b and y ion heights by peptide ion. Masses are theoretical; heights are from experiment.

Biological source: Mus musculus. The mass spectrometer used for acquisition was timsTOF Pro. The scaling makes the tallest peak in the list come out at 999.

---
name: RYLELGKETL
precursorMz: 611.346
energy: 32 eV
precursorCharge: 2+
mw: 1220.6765
data:
  362.192: 469  # y3
  433.256: 413  # b3
  547.309: 62  # y5
  562.298: 799  # b4
  660.393: 999  # y6
  675.382: 434  # b5
  732.404: 289  # b6
  860.499: 475  # b7
  989.541: 400  # b8
  1090.589: 62  # b9

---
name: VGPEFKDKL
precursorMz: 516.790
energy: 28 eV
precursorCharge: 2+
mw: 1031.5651
data:
  375.224: 310  # y3
  383.193: 419  # b4
  503.319: 730  # y4
  530.261: 212  # b5
  650.387: 999  # y5
  658.356: 424  # b6
  773.383: 373  # b7
  779.430: 828  # y6
  876.483: 823  # y7
  901.478: 373  # b8
  933.504: 652  # y8

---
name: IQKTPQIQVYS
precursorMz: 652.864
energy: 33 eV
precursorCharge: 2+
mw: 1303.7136
data:
  368.182: 336  # y3
  370.245: 777  # b3
  471.293: 999  # b4
  496.240: 544  # y4
  568.345: 383  # b5
  609.324: 261  # y5
  696.404: 738  # b6
  737.383: 161  # y6
  809.488: 580  # b7
  834.436: 638  # y7
  935.483: 197  # y8
  937.547: 682  # b8
  1036.615: 708  # b9
  1063.578: 436  # y9

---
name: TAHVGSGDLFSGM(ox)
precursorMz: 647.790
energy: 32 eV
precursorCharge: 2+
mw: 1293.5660
data:
  310.107: 509  # y3
  310.151: 601  # b3
  409.219: 990  # b4
  457.175: 555  # y4
  466.241: 851  # b5
  553.273: 379  # b6
  570.259: 407  # y5
  610.294: 176  # b7
  725.321: 796  # b8
  742.308: 83  # y7
  838.405: 592  # b9
  886.361: 500  # y9
  985.430: 379  # y10
  985.474: 999  # b10
  1072.506: 407  # b11

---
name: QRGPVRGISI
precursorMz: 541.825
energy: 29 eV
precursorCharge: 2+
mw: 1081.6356
data:
  332.218: 120  # y3
  342.188: 162  # b3
  389.239: 174  # y4
  439.241: 92  # b4
  538.310: 206  # b5
  545.341: 98  # y5
  644.409: 122  # y6
  694.411: 96  # b6
  741.462: 230  # y7
  751.432: 54  # b7
  798.483: 999  # y8
  864.516: 92  # b8
  954.584: 102  # y9

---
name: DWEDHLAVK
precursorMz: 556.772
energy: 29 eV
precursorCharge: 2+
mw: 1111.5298
data:
  302.114: 270  # b2
  317.218: 344  # y3
  430.302: 439  # y4
  431.156: 358  # b3
  546.183: 324  # b4
  567.361: 466  # y5
  682.388: 567  # y6
  683.242: 324  # b5
  796.326: 364  # b6
  811.431: 999  # y7
  867.363: 412  # b7
  966.432: 513  # b8
  997.510: 243  # y8